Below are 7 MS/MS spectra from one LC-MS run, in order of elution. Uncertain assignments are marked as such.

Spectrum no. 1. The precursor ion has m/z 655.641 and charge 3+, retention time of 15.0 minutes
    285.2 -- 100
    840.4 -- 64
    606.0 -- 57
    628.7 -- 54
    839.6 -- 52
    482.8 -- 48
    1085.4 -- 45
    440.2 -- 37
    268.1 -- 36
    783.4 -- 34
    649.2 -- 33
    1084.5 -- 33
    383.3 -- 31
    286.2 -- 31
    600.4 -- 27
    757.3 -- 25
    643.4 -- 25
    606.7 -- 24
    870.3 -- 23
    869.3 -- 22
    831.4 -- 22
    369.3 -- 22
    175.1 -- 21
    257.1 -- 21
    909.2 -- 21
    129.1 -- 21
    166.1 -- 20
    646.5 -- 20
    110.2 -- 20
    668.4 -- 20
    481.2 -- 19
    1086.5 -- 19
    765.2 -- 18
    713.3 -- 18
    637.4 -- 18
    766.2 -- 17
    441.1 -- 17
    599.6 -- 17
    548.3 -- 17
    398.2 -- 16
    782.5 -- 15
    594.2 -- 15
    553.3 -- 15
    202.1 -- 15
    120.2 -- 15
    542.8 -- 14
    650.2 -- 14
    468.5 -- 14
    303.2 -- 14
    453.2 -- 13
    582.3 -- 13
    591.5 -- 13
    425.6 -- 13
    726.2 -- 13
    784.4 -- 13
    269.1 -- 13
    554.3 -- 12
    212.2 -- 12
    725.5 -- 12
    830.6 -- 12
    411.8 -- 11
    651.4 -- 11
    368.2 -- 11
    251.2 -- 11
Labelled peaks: -
Best match: unassigned

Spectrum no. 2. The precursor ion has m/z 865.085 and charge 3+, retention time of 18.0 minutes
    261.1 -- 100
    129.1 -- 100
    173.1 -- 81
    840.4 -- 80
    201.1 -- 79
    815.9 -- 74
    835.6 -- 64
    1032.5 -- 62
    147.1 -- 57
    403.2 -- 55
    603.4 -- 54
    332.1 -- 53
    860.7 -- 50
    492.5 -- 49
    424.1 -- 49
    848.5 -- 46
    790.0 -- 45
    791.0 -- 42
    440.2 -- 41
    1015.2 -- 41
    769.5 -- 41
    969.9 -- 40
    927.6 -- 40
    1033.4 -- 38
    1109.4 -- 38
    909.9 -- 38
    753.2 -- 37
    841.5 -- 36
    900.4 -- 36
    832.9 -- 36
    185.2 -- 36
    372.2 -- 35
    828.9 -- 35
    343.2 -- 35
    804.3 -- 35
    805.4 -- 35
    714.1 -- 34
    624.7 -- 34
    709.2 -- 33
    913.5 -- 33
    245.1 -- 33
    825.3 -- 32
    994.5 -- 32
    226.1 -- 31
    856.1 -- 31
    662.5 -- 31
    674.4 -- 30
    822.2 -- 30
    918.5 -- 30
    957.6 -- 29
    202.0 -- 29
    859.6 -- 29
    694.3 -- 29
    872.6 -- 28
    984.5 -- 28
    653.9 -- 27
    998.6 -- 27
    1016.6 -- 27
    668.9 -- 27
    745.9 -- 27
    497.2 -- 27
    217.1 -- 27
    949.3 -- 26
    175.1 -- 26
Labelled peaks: -
Best match: no peptide assigned

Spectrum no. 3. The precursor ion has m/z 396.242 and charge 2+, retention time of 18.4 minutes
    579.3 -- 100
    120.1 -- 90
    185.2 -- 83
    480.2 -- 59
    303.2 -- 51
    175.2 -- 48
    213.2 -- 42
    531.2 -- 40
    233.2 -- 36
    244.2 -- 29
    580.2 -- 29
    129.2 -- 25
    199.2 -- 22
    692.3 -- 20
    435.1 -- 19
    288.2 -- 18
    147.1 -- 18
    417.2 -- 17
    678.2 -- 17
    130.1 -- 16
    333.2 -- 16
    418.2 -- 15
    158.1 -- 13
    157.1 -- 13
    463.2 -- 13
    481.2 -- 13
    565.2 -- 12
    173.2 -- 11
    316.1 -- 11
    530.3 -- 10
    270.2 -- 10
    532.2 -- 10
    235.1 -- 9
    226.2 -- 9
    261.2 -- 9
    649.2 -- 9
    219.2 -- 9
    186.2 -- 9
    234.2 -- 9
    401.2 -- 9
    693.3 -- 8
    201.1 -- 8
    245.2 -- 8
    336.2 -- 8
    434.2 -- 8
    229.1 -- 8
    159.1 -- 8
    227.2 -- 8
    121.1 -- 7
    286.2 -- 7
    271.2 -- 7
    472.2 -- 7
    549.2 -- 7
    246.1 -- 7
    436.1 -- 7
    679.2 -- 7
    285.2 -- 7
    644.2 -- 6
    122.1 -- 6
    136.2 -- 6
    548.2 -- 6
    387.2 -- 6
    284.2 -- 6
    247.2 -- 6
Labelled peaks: [(175.2, "y1"), (246.1, "y2"), (333.2, "y3"), (480.2, "y4"), (579.3, "y5"), (692.3, "y6"), (213.2, "b2"), (157.1, "y1-H2O"), (158.1, "y1-NH3"), (229.1, "y2-NH3"), (316.1, "y3-NH3"), (463.2, "y4-NH3"), (185.2, "a2"), (284.2, "a3"), (387.2, "precursor-H2O^2+"), (120.1, "immonium F"), (481.2, "y4 13C"), (580.2, "y5 13C"), (693.3, "y6 13C")]
Best match: VLVFSAR (0.95)
Calculated mass: 790.4701 Da | Matched intensity: 50% | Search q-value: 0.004 | Organism: Drosophila melanogaster

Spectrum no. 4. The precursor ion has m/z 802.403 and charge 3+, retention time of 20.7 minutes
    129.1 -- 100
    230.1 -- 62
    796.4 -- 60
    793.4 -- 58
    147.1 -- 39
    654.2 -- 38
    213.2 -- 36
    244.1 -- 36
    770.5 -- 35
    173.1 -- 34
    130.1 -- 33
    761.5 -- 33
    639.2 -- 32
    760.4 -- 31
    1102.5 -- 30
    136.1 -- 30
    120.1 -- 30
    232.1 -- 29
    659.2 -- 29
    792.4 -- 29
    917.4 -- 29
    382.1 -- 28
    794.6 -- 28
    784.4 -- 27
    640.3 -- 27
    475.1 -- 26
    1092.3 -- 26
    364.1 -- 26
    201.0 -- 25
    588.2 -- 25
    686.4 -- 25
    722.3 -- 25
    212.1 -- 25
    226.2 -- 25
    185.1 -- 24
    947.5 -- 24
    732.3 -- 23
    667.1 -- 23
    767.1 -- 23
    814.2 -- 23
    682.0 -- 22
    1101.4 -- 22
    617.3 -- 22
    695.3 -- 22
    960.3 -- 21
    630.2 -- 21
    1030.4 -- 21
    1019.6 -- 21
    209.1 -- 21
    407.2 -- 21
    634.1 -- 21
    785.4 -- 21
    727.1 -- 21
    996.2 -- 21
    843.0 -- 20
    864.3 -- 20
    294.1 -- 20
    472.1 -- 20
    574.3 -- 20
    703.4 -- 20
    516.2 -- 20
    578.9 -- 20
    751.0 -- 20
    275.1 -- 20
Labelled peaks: -
Best match: no reliable match

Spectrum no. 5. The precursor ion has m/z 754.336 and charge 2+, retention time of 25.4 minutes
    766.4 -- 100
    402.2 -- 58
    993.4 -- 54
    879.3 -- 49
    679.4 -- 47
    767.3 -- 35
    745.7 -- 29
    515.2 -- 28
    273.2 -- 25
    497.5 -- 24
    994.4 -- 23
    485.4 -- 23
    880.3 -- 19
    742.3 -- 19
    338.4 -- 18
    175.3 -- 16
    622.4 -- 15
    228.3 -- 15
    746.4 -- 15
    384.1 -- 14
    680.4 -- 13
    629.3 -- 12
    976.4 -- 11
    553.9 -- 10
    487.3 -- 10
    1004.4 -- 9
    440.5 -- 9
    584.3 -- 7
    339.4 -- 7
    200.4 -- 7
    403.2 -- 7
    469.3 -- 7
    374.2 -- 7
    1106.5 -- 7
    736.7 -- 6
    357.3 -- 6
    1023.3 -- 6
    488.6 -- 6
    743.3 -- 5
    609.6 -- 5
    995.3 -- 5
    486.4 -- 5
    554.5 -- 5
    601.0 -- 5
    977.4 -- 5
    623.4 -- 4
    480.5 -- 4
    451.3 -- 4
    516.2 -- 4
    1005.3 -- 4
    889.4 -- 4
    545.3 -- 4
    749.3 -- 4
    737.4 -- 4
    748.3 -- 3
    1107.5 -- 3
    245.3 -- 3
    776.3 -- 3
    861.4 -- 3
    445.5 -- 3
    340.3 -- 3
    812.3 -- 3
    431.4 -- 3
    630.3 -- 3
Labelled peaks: -
Best match: no confident match

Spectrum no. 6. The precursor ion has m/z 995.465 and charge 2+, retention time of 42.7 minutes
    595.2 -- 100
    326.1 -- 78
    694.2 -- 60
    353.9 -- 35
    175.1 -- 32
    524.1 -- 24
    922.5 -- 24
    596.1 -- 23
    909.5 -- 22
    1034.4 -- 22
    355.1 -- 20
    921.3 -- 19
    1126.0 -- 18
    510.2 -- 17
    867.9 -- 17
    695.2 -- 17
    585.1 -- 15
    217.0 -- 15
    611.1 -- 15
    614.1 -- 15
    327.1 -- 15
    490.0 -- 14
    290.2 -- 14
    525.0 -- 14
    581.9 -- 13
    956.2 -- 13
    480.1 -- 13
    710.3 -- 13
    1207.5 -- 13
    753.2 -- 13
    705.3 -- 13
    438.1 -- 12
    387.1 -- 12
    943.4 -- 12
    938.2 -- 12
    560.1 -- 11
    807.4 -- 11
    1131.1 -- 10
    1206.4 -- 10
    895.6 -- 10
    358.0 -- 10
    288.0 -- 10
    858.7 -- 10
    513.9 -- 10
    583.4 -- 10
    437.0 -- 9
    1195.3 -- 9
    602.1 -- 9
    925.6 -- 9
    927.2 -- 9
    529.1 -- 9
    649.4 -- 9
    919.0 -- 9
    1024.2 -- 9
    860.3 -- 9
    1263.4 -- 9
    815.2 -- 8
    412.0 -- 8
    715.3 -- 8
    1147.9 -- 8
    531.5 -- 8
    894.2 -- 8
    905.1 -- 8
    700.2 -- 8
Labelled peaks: -
Best match: unknown

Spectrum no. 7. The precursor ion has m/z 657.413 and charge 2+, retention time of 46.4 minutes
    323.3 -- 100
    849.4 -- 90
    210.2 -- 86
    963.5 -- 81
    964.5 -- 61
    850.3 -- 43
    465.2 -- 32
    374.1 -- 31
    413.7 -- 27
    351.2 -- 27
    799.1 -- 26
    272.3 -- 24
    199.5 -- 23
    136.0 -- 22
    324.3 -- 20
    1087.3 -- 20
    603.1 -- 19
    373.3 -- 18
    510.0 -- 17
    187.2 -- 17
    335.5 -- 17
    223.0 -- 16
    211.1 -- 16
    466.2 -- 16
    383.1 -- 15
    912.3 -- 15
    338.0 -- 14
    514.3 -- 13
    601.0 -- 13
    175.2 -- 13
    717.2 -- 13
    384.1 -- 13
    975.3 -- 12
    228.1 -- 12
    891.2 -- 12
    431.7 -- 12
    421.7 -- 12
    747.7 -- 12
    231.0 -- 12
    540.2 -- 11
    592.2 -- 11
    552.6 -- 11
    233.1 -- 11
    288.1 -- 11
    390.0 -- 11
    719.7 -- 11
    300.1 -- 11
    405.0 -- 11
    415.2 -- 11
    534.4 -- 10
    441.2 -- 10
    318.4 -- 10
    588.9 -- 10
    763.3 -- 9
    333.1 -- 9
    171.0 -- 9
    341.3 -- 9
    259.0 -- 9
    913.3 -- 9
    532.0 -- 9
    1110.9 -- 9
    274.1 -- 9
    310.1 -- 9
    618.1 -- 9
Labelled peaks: -
Best match: no confident match

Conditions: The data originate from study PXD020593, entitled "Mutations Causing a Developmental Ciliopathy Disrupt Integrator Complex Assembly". Species in the dataset: Drosophila melanogaster and Homo sapiens. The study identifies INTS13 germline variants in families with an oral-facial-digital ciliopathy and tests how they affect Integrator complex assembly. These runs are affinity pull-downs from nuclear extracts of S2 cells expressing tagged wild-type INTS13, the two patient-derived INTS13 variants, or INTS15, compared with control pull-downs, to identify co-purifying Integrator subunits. The digesting enzyme was trypsin. The instrument used was Orbitrap Fusion. Low-resolution MS/MS; allow 0.5 m/z on fragment masses.